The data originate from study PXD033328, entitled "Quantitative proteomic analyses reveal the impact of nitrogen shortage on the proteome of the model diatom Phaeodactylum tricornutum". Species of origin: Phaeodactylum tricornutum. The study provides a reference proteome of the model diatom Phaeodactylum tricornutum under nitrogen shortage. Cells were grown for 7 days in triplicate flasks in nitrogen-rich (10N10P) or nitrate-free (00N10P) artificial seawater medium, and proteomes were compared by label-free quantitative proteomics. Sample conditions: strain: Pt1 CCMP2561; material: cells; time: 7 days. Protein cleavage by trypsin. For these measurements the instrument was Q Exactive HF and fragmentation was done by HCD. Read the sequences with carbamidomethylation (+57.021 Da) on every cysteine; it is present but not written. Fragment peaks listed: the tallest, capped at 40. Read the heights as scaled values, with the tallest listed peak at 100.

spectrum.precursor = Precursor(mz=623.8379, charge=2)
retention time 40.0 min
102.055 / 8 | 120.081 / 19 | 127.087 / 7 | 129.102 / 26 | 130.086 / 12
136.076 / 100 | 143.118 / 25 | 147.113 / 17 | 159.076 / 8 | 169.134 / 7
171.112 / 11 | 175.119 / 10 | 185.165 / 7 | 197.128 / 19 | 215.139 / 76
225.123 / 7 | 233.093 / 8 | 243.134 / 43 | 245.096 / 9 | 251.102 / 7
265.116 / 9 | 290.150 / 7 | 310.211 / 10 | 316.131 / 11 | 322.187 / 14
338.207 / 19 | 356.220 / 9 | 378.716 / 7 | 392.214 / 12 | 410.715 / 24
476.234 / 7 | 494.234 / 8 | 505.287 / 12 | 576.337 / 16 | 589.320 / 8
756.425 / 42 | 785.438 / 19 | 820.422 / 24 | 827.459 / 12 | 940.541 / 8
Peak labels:
147.113 → y1+ +K
392.214 → y4+ +GTS
576.337 → y6+ +AL
820.422 → y8+ +PM(+15.99)
410.715 → y8++
243.134 → b2+ +EI
356.220 → b3+ +L
129.102 → y1-H2O+
130.086 → y1-NH3+
756.425 → y8-CH4SO+
378.716 → y8-CH4SO++
827.459 → y9-CH4SO+
940.541 → y10-CH4SO+
225.123 → b2-H2O+
338.207 → b3-H2O+
102.055 → a1+
215.139 → a2+
316.131 → internal-APM(+15.99)
Sequence: EILAPM(+15.99)ALGTSK
Estimated probability: 99%
PTMs: oxidation on M6
Calculated mass: 1245.6639 Da
Share of listed intensity explained: 53%
Backbone bonds with an ion: 6 of 11
Protein: PDZ domain-containing protein (PTTT1_LOCUS6723, A0A8J9WZH8)
Location: 214-225
Protein's organism: Phaeodactylum tricornutum
Neutral mass: 1245.661 Da